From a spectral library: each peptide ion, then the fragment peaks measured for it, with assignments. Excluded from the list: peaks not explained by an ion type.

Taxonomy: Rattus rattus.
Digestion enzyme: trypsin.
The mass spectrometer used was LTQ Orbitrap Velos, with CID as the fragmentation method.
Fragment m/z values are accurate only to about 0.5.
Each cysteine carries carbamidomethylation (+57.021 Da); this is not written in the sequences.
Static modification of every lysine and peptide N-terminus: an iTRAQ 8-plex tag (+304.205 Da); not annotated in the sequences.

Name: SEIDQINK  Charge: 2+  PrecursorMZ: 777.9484
392.30(0.082) <b1>
434.40(0.089) <y1-NH3>
451.37(0.226) <y1>
452.33(0.053) <y1 13C>
493.29(0.089) <a2>
503.31(0.070) <b2-H2O>
521.28(0.314) <b2>
548.35(0.105) <y2-NH3>
565.37(0.291) <y2>
606.47(0.052) <a3>
616.51(0.066) <b3-H2O>
634.49(0.236) <b3>
635.45(0.052) <b3 13C>
661.45(0.136) <y3-NH3>
678.44(0.115) <y3>
731.38(0.084) <b4-H2O>
749.43(1.000) <b4>
750.47(0.286) <b4 13C>
789.53(0.292) <y4-NH3>
790.53(0.086) <y4-NH3 13C>
806.59(0.401) <y4>
807.48(0.148) <y4 13C>
849.49(0.055) <a5>
877.55(0.357) <b5>
878.66(0.088) <b5 13C>
921.66(0.241) <y5>
922.63(0.056) <y5 13C>
990.61(0.237) <b6>
1016.57(0.098) <y6-H2O>
1034.67(0.219) <y6>
1035.72(0.125) <y6 13C>
1104.66(0.247) <b7>
1105.69(0.160) <b7 13C>
1145.65(0.069) <y7-H2O>
1163.63(0.084) <y7>
How sure: very high, 99%

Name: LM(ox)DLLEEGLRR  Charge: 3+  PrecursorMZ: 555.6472
175.13(0.140) <y1>
251.29(0.141) <y4^2>
315.91(0.189) <y5^2>
418.41(0.207) <b1>
419.49(0.021) <b1 13C>
484.37(0.179) <y4-NH3 or y8-H2O^2>
493.48(1.000) <y8^2>
501.37(0.148) <y4>
502.44(0.024) <y4 13C>
613.44(0.129) <y5-NH3>
614.52(0.041) <y5-NH3 13C>
630.42(0.069) <y5>
631.51(0.025) <y5 13C>
680.52(0.263) <b3>
681.42(0.107) <b3 13C>
742.45(0.180) <y6-NH3>
743.50(0.046) <y6-NH3 13C>
746.04(0.082) <b10^2>
759.58(0.048) <y6>
760.53(0.023) <y6 13C>
793.59(0.061) <b4>
794.50(0.028) <b4 13C>
906.61(0.027) <b5>
1035.62(0.039) <b6>
1100.75(0.055) <y9>
1101.77(0.023) <y9 13C>
How sure: very high, 99%

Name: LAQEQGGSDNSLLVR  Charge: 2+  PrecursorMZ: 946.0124
387.37(0.041) <y3>
390.41(0.104) <a1>
418.34(0.599) <b1>
419.34(0.062) <b1 13C>
489.36(0.280) <b2>
490.30(0.034) <b2 13C>
500.39(0.040) <y4>
587.43(0.068) <y5>
617.44(0.303) <b3>
618.42(0.059) <b3 13C>
683.50(0.038) <y6-H2O>
684.48(0.062) <y6-NH3>
701.51(0.898) <y6>
702.54(0.236) <y6 13C>
718.56(0.114) <a4>
746.50(0.387) <b4>
747.55(0.086) <b4 13C>
816.55(0.077) <y7>
857.60(0.047) <b5-NH3>
874.54(0.375) <b5>
875.56(0.079) <b5 13C>
903.59(0.111) <y8 or a6>
960.57(0.150) <y9>
961.64(0.068) <y9 13C>
988.63(0.075) <b7>
1017.64(0.485) <y10>
1018.68(0.262) <y10 13C>
1127.71(0.094) <y11-H2O>
1128.64(0.263) <y11-NH3>
1129.65(0.122) <y11-NH3 13C>
1145.66(0.335) <y11>
1146.66(0.124) <y11 13C>
1173.61(0.053) <b9-NH3>
1190.63(0.478) <b9>
1191.65(0.208) <b9 13C>
1256.67(0.150) <y12-H2O>
1274.69(0.315) <y12>
1275.63(0.159) <y12 13C>
1384.67(0.059) <y13-H2O>
1385.67(0.286) <y13-NH3>
1386.74(0.134) <y13-NH3 13C>
1391.84(0.046) <b11>
1402.69(0.277) <y13>
1403.75(0.235) <y13 13C>
1456.72(0.089) <y14-NH3>
1457.74(0.050) <y14-NH3 13C>
1473.74(1.000) <y14>
1474.76(0.548) <y14 13C>
1504.78(0.069) <b12>
1617.88(0.111) <b13>
1618.83(0.057) <b13 13C>
1716.90(0.174) <b14>
1717.87(0.090) <b14 13C>
How sure: very high, 99%

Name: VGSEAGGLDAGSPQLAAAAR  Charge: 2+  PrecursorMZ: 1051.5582
376.35(0.055) <a1>
404.32(0.212) <b1>
459.32(0.065) <y5>
461.29(0.054) <b2>
520.40(0.027) <a3>
530.35(0.041) <b3-H2O>
572.50(0.036) <y6>
659.51(0.064) <b4-H2O>
677.35(0.193) <b4>
678.49(0.055) <b4 13C>
748.47(0.174) <b5>
749.47(0.051) <b5 13C>
797.59(0.284) <y8>
798.61(0.097) <y8 13C>
805.59(0.105) <b6>
862.53(0.175) <b7>
866.51(0.030) <y9-H2O>
884.68(0.089) <y9>
941.61(0.228) <y10>
942.65(0.069) <y10 13C>
947.66(0.045) <a8>
975.64(0.158) <b8>
976.68(0.070) <b8 13C>
994.65(0.034) <y11-H2O>
1012.63(1.000) <y11>
1013.63(0.522) <y11 13C>
1072.73(0.039) <b9-H2O>
1090.62(0.661) <b9>
1091.61(0.289) <b9 13C>
1110.63(0.033) <y12-NH3>
1127.65(0.223) <y12>
1128.63(0.118) <y12 13C>
1161.68(0.170) <b10>
1162.69(0.067) <b10 13C>
1218.74(0.065) <b11>
1240.65(0.069) <y13>
1277.74(0.031) <a12>
1287.68(0.089) <b12-H2O>
1288.66(0.062) <b12-H2O 13C>
1297.75(0.103) <y14>
1298.73(0.073) <y14 13C>
1305.67(0.111) <b12>
1306.68(0.068) <b12 13C>
1354.71(0.257) <y15>
1355.72(0.179) <y15 13C>
1407.78(0.040) <y16-H2O>
1425.73(0.224) <y16>
1426.76(0.174) <y16 13C>
1554.81(0.065) <y17>
1555.80(0.061) <y17 13C>
1641.88(0.072) <y18>
1642.82(0.074) <y18 13C>
1643.94(0.104) <b15>
1644.89(0.058) <b15 13C>
1680.92(0.049) <y19-H2O>
1698.84(0.471) <y19>
1699.82(0.423) <y19 13C>
1714.88(0.044) <b16>
How sure: very high, 99%

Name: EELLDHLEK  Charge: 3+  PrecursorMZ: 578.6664
415.93(0.235) <y4^2>
434.38(0.143) <b1>
451.42(1.000) <y1>
452.41(0.168) <y1 13C>
512.44(0.099) <b6-H2O^2>
521.43(0.714) <b6^2>
535.38(0.047) <a2>
586.54(0.039) <y7^2>
642.62(0.213) <b8^2>
651.16(0.088) <y8^2>
658.48(0.036) <b3-H2O>
676.49(0.199) <b3>
677.54(0.084) <b3 13C>
693.53(0.425) <y3>
694.58(0.120) <y3 13C>
789.55(0.208) <b4>
790.63(0.068) <b4 13C>
904.60(0.750) <b5>
905.59(0.244) <b5 13C>
945.67(0.042) <y5>
1041.58(0.049) <b6>
How sure: very high, 99%